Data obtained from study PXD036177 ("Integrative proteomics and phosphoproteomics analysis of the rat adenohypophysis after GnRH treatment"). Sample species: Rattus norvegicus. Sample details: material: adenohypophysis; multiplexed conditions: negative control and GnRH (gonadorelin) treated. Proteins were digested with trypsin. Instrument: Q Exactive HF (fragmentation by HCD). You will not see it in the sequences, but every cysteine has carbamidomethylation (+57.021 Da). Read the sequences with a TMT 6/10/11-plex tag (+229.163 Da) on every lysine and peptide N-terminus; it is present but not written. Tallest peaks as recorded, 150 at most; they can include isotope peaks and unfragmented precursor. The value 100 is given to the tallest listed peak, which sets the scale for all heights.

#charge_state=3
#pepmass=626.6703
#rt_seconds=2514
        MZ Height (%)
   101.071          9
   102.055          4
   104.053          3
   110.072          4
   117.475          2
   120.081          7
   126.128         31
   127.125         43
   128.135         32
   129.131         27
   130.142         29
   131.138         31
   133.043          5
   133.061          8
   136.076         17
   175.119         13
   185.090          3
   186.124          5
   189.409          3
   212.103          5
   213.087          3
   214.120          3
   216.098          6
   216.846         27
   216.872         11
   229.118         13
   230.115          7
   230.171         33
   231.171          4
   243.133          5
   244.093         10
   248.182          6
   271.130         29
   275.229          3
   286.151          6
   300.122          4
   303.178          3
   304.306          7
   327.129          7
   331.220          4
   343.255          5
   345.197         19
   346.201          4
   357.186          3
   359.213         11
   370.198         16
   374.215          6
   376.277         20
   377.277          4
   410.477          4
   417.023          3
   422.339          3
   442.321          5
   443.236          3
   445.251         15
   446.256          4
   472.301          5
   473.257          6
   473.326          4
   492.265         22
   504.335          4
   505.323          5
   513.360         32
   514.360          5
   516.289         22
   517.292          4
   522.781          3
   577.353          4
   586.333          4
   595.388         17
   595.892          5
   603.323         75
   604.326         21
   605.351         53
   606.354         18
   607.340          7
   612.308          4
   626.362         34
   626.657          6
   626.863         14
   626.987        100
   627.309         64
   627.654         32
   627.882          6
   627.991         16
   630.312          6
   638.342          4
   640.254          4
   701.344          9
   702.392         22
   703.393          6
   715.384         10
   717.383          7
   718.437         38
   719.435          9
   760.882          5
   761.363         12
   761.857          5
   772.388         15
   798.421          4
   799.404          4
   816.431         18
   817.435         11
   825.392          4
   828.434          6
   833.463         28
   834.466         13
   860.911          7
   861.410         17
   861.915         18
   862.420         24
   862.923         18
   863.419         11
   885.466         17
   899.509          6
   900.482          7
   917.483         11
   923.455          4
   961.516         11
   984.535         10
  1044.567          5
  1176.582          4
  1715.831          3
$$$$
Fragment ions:
175.12,y1+
303.18,y2+
374.22,y3+
445.25,y4+
516.29,y5+
603.32,y6+
702.39,y7+
816.43,y8+
917.48,y9+
345.20,b1+
492.27,b2+
605.35,b3+
718.44,b4+
833.46,b5+
961.52,b6+
286.15,y2-NH3+
357.19,y3-NH3+
798.42,y8-H2O+
799.40,y8-NH3+
1044.57,b7-H2O+
577.35,a3+
212.10,int SAA-H2O
214.12,int AAA
230.12,int SAA
101.07,imm. Q
120.08,imm. F
230.17,intact tag
126.13,tag reporter
127.13,tag reporter
128.14,tag reporter
129.13,tag reporter
130.14,tag reporter
131.14,tag reporter
231.17,intact tag iso1
346.20,b1+ iso1
446.26,y4+ iso1
517.29,y5+ iso1
604.33,y6+ iso1
606.35,b3+ iso1
703.39,y7+ iso1
719.44,b4+ iso1
817.44,y8+ iso1
834.47,b5+ iso1
Best match: N(deam)FILDQTNVSAAAQR (confidence 99%)
Modified residues: deamidation on N1
Monoisotopic mass: 1876.9846 Da
Share of listed intensity explained: 46%
Cleavages seen: 14 of 14
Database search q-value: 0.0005
Source protein: Heterogeneous nuclear ribonucleoprotein U (Hnrnpu, Q6IMY8)
Location: 550-564
Protein's organism: Rattus norvegicus
Observed mass: 1876.989 Da